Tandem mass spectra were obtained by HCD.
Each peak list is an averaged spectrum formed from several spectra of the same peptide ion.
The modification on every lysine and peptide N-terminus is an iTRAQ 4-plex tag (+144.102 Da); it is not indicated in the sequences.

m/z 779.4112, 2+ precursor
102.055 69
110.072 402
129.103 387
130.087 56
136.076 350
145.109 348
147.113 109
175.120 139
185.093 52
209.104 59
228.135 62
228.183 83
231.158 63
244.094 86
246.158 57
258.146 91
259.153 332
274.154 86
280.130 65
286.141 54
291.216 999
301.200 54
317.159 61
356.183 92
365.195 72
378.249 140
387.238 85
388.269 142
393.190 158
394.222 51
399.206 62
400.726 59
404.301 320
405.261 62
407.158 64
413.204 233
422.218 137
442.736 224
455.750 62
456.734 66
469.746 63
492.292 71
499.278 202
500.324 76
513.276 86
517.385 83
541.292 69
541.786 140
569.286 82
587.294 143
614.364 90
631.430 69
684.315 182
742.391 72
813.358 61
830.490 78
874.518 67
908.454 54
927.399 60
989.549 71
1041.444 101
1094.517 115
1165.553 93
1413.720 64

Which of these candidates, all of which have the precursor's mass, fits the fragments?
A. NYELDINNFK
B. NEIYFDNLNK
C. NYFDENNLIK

Answer: C, NYFDENNLIK. b and y ions matched in the spectrum: 3 for A, 3 for B and 13 for C.

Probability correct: 99%
Interpreted peaks: 291.216 y1, 136.076 imm. Y, 145.109 cleaved tag, 259.153 b1, 404.301 y2, 684.315 b4, 422.218 b2, 1041.444 b7, 517.385 y3, 569.286 b3, 989.549 y7, 102.055 imm. E, 541.292 a3, 631.430 y4, 874.518 y6, 231.158 a1, 813.358 b5, 927.399 b6, 394.222 a2